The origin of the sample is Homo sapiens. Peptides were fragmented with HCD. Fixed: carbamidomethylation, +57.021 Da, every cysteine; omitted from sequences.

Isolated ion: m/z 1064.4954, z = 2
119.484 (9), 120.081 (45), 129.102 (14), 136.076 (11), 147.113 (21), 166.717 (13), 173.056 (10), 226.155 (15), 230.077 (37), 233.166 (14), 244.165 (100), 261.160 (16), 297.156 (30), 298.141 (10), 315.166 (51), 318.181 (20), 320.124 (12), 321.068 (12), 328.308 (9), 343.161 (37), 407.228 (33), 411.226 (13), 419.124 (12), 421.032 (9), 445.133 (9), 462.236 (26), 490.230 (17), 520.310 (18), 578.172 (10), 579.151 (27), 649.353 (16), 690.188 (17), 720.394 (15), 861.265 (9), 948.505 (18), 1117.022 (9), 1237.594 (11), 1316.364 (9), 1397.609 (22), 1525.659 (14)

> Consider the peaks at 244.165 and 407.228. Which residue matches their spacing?
Measured gap 163.063 versus residue mass 163.063: a match to tyrosine (Y).

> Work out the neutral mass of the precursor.
Result 2126.976 Da; calc: (m/z − 1.00728) × 2.

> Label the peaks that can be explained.
y1	147.113
y2	244.165
y3	407.228
y4	520.310
y5	649.353
y6	720.394
y8	948.505
y11	1397.609
y12	1525.659
b2	173.056
b3	230.077
b4	343.161
b5	490.230
y1-18	129.102
y2-18	226.155
a4	315.166
a5	462.236
LF-28 internal	233.166
LF internal	261.160
GLF internal	318.181
CC internal	321.068
CEE internal	419.124
QCCE internal	578.172
CCEE internal	579.151
Imm-F	120.081
Imm-Y	136.076

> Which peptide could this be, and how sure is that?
{"GDGLFLQCCEEVAELYPK": 0.99}

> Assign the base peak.
The ion observed at m/z 244.165 is y2. It represents the last 2 residues (PK), charge 1+.